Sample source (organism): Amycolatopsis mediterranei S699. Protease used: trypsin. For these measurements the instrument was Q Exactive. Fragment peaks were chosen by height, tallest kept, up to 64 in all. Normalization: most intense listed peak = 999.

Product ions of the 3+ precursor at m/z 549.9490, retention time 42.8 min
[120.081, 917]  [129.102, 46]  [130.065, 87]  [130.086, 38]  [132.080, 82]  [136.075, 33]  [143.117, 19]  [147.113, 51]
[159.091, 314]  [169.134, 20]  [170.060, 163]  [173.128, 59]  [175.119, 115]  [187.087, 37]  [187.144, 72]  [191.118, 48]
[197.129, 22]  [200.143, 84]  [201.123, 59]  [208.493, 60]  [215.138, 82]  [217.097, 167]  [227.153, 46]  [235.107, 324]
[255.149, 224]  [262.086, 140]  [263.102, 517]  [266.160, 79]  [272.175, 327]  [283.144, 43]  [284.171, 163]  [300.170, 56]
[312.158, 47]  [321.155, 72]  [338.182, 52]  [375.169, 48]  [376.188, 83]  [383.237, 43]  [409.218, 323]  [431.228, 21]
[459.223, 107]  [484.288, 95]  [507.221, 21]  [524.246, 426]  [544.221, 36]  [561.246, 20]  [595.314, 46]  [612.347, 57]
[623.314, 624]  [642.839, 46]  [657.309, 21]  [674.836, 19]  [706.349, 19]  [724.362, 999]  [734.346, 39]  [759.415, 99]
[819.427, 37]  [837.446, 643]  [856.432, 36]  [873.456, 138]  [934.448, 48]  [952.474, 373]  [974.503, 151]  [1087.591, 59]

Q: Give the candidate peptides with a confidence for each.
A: WLGGM(+15.99)LTNFQTVHK
How sure: confident, 99%
Other candidates: n/a

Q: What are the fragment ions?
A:
120.081 F immonium
272.175 a2+
159.091 W immonium
284.171 y2+
974.503 y8+
262.086 internal GGM(+15.99)
873.456 y7+
759.415 y6+
484.288 y4+
266.160 y2-H2O+
1087.591 y9+
612.347 y5+
300.170 b2+
338.182 internal TVH
147.113 y1+
375.169 internal LGGM(+15.99)
595.314 y5-NH3+
129.102 y1-H2O+
642.839 y12-CH4SO++
383.237 y3+
130.086 y1-NH3+
856.432 y7-NH3+
561.246 b5+
674.836 y12++

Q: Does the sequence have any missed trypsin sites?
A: None were missed.

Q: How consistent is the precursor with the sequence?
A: m/z (calc) = 549.9486; error = +0.8 ppm.